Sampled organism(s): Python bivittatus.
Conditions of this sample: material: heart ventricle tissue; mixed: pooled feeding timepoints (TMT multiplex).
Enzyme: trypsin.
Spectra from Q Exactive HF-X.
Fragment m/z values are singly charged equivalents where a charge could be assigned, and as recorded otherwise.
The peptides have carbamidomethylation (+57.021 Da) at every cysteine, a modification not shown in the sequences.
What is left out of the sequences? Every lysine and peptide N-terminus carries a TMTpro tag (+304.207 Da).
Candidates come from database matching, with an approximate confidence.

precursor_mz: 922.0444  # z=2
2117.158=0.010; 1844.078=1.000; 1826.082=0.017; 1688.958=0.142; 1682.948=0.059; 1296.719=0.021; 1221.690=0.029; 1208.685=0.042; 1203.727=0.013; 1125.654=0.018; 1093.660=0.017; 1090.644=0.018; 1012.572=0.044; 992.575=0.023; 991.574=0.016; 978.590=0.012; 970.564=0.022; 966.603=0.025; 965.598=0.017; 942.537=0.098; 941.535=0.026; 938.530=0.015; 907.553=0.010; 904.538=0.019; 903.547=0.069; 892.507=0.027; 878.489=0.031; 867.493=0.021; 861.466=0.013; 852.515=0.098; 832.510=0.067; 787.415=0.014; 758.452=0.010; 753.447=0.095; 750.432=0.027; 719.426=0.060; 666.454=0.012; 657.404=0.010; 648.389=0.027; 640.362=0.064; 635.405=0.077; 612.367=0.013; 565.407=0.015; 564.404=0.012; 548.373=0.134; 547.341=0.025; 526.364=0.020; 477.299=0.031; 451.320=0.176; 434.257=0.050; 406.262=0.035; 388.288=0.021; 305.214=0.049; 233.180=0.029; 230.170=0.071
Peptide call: TAYLVIQDSPK
Est. probability: 0.99
Elemental formula: C72[13C]14H141N15[15N]4O24; Calculated monoisotopic mass: 1842.0748 Da; Precursor mass error: -0.3 ppm; Explained intensity: 31%; Backbone bonds with an ion: 10 of 10; Organism: Python bivittatus; Precursor neutral mass: 1842.074 Da; Order not shown by the fragments: none
Interpreted peaks: tag ion (305.214), b1 (406.262), y1 (451.320), b2 (477.299), y2 (548.373), a3 (612.367), y3 (635.405), b3 (640.362), y4 (750.432), b4 (753.447), b5 (852.515), y5-NH3 (861.466), y5 (878.489), b6 (965.598), y6 (991.574), y7 (1090.644), b7 (1093.660), y8 (1203.727), b8 (1208.685)